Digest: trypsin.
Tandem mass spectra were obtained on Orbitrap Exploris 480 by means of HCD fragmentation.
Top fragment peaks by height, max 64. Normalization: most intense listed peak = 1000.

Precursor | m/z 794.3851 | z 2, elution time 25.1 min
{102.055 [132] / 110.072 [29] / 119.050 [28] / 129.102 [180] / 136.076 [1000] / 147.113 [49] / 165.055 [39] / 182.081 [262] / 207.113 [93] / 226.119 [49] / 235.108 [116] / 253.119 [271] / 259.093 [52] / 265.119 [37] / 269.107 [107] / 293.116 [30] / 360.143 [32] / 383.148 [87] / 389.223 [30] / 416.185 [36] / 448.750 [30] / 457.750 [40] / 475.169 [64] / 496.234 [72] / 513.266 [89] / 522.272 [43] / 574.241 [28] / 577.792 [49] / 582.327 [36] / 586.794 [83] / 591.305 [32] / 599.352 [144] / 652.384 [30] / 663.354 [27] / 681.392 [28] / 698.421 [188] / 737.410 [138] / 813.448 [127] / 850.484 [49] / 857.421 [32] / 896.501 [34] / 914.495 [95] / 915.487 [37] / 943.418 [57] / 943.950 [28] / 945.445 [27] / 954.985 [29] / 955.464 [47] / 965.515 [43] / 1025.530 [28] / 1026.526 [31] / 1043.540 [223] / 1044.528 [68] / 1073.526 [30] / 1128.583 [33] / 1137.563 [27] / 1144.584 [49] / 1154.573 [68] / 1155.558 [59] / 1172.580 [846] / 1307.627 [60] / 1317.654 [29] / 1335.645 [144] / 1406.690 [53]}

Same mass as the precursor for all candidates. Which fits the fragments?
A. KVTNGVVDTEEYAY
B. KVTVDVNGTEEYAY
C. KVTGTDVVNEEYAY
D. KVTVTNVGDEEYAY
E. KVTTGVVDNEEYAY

The answer is KVTNGVVDTEEYAY, option A.

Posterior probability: 0.99
Labelled peaks: 102.055 imm(E); 136.076 imm(Y); 182.081 y1; 235.108 y2-18; 253.119 y2; 259.093 internal EE; 265.119 internal EY-28; 293.116 internal EY; 360.143 internal TEE; 416.185 y3; 448.750 b9-18(2+); 457.750 b9(2+); 475.169 internal DTEE; 513.266 b10-18(2+); 522.272 b10(2+); 577.792 b11-18(2+); 582.327 b6-17; 586.794 b11(2+); 599.352 b6; 681.392 b7-17; 698.421 b7; 813.448 b8; 914.495 b9; 1025.530 b10-18; 1026.526 b10-18 iso1; 1043.540 b10; 1144.584 a11; 1154.573 b11-18; 1155.558 b11-17; 1172.580 b11; 1335.645 b12; 1406.690 b13